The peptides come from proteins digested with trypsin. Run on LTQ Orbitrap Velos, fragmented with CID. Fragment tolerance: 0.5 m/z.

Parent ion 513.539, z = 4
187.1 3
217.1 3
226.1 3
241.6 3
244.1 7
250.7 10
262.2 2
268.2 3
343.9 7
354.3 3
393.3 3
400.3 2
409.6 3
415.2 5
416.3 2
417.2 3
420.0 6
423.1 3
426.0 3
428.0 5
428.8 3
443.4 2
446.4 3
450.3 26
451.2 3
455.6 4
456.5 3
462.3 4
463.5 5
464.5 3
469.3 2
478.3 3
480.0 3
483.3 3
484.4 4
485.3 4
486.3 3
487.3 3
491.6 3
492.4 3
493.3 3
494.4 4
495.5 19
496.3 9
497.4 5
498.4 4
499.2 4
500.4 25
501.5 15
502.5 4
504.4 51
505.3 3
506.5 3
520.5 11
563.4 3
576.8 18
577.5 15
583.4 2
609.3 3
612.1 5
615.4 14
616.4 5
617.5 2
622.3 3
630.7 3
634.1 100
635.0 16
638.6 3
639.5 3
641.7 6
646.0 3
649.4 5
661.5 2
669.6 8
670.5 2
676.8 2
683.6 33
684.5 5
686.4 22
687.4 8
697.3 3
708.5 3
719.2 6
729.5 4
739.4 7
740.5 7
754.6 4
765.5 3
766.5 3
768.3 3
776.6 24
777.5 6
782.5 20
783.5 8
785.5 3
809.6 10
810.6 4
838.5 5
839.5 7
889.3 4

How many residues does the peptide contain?
19 residues in total.

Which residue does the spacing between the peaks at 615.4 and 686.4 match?
For a gap of 71.0, the match is alanine (A), with residue mass 71.0.

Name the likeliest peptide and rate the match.
RTAADASRPLLNVADPQKK (99%)

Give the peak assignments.
ion	m/z
y4++	250.7
b4	400.3
y8++ or b13-H2O+++	450.3
y4	500.4
b10++	520.5
b11++	576.8
y5	615.4
y5 isotope	616.4
b12++	634.1
b13++	683.6
y6	686.4
y6 isotope	687.4
b15++	776.6
y7	785.5

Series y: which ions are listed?
y4, y5, y6 and y7.

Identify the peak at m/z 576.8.
The ion observed at m/z 576.8 is b11++. It represents the first 11 residues (RTAADASRPLL), charge 2+.

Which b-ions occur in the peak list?
b4, b10, b11, b12, b13 and b15.

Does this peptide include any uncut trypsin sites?
2: after R1 and K18.